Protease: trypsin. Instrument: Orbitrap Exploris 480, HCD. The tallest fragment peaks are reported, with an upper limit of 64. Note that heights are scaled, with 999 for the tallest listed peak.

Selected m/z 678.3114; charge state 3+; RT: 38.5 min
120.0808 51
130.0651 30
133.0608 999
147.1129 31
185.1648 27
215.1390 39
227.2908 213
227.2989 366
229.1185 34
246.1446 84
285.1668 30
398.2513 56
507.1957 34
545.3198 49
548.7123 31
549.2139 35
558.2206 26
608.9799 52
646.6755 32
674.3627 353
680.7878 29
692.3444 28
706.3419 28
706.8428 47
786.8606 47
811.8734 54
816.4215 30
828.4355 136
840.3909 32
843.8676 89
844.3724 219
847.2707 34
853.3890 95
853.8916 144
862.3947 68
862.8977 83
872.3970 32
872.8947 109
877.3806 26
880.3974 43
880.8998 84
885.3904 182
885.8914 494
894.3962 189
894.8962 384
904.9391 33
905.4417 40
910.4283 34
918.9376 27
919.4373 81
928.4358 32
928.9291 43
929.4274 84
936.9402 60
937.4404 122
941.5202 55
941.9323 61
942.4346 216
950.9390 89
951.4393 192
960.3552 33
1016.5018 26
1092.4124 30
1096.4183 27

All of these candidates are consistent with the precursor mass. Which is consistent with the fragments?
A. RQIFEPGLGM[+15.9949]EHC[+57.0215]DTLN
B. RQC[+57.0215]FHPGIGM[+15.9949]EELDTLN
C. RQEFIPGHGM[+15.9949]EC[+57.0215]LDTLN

RQIFEPGLGM[+15.9949]EHC[+57.0215]DTLN, choice A. Match counts for b and y ions: 13 for A, 6 for B and 8 for C.

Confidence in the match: 98%
Matched peaks: {"133.0608": "y1", "894.8962": "b15++ isotope", "674.3627": "b5", "951.4393": "b16++ isotope", "894.3962": "b15++", "885.3904": "b15-H2O++", "828.4355": "b7", "843.8676": "b14++", "950.9390": "b16++", "246.1446": "y2", "941.9323": "b16-H2O++", "398.2513": "b3", "941.5202": "b8", "120.0808": "F immonium", "545.3198": "b4", "706.8428": "b12++ isotope", "215.1390": "int(TL)", "229.1185": "y2-NH3", "1092.4124": "y9", "285.1668": "b2", "706.3419": "b12++"}